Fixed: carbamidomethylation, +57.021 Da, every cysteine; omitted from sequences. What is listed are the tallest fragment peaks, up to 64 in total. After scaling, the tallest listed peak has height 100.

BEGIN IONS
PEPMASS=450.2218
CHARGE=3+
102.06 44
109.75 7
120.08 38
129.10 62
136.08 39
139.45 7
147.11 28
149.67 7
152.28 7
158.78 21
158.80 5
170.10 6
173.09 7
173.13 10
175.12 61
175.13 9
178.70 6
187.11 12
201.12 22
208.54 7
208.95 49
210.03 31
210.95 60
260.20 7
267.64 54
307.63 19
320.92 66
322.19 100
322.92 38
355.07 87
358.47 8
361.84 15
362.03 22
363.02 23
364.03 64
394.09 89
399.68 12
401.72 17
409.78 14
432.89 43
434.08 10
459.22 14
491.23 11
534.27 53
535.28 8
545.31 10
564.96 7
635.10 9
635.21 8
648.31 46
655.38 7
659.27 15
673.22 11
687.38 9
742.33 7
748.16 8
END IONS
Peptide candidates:
1) TKDNLENPDFR, 99%
Chemical formula: C57H89N17O21
Calculated mass: 1347.6419 Da
Share of listed intensity explained: 29%
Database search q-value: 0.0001
Source protein: 1-phosphatidylinositol 4,5-bisphosphate phosphodiesterase gamma-2 (PLCG2, P16885)
Species: Homo sapiens
Residues the ladder does not order: T1-D3, L5-E6, P8-D9
Peak identities:
175.12	y1
322.19	y2
534.27	y4
267.64	y4 2+
648.31	y5
173.09	b3 2+
459.22	b4
399.68	b7-NH3 2+
102.06	imm E
120.08	imm F

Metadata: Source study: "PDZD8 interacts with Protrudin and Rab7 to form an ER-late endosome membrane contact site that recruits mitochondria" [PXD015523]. Sample organism: Homo sapiens. The sample: strain: HCT116; material: cells; treatment: DSP crosslinking; extract: immunoprecipitation, on-bead tryptic digest. The protein sample was treated with trypsin for digestion. The mass spectrometer used for acquisition was Q Exactive Plus. Fragments with a clear isotope pattern were recalculated as singly charged ions.